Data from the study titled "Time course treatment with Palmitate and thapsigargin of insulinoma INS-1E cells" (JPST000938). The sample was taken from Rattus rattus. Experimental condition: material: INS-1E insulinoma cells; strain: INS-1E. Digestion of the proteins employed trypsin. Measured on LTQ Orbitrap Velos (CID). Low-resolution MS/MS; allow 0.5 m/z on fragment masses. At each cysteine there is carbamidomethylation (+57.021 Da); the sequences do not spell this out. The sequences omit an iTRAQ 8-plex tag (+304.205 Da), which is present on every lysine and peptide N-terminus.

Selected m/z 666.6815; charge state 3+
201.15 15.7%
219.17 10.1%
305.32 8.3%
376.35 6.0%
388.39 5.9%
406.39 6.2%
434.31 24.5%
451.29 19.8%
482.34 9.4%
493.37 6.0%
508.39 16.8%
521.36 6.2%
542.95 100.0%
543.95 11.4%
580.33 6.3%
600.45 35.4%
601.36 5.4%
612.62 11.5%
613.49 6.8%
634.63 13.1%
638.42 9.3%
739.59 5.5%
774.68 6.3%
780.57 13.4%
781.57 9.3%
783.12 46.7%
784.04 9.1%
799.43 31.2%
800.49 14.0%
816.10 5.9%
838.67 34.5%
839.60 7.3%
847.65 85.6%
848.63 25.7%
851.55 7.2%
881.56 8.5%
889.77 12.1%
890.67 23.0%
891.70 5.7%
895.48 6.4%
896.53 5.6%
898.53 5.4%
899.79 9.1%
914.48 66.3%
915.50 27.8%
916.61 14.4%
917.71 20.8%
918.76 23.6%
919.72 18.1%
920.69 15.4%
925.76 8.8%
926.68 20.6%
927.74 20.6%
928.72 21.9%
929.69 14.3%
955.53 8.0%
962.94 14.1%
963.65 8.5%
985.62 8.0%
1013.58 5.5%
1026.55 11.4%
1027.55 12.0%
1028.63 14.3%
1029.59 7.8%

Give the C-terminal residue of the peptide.
Lysine, symbol K.

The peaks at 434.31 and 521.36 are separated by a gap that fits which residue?
It works out to 87.05, which fits serine (S) (residue mass 87.03).

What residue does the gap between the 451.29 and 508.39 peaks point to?
The gap is 57.10, which matches glycine (G), residue mass 57.02.

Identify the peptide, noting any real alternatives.
ESYDDVSSFRGK, confident, 99%

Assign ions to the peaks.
{"b1+": 434.31, "y1+": 451.29, "y2+": 508.39, "b2+": 521.36, "y7++": 542.95, "y8++": 600.45, "y10++": 739.59, "y11++": 783.12, "b4+": 799.43, "b4+ M+1": 800.49, "y5-NH3+": 881.56, "y5+": 898.53, "b5+": 914.48, "b5+ M+1": 915.50, "y6+": 985.62, "b6+": 1013.58}

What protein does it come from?
EBNA1 binding protein 2 (Ebna1bp2, M0RDZ0, Rattus norvegicus), residues 264 to 275.